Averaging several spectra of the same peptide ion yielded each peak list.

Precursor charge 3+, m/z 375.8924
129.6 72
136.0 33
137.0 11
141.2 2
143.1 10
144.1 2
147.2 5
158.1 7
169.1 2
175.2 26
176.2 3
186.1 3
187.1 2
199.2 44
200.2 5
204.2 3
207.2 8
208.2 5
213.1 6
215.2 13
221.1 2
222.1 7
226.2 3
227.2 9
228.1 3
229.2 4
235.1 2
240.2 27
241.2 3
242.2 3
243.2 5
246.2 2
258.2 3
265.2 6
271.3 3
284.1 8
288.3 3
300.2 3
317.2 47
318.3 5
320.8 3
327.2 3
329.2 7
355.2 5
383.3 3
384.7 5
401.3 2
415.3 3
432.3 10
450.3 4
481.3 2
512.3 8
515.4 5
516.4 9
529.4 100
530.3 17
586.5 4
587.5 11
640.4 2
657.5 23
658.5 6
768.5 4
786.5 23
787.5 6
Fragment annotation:
175.2	y1 +R
246.2	y2 +A
317.2	y3 +A
432.3	y4 +D
529.4	y5 +P
265.2	y5(2+)
657.5	y6 +K
786.5	y7 +E
450.3	y8(2+) +I
227.2	b2 +LL
158.1	y1-NH3
229.2	y2-NH3
199.2	a2
530.3	y5 13C
658.5	y6 13C
787.5	y7 13C
Top candidate: LLIEKPDAAR, 0.99
Mods: none; Molecular formula: C50H88N14O15; Calculated mass: 1124.6554 Da; Matched intensity: 49%; Residues whose order the peaks leave open: none

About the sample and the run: Material from Zea mays was analysed. Fragmentation = HCD. Fragment m/z values are accurate only to about 0.5.